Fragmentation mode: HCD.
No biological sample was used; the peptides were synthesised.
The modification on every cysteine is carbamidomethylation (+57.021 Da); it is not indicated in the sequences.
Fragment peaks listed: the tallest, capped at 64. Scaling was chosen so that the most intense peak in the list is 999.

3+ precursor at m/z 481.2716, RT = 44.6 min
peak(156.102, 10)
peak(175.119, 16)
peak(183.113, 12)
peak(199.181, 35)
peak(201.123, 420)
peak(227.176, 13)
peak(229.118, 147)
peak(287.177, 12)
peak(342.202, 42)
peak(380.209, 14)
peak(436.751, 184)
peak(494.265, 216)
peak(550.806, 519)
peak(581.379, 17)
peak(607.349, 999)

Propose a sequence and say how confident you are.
{"DIIIDLGEIRER": "99%"}

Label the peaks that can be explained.
175.119  y1
287.177  y4++
380.209  y6++
436.751  y7++
494.265  y8++
550.806  y9++
607.349  y10++
229.118  b2
342.202  b3
201.123  a2
199.181  internal-II-CO
227.176  internal-II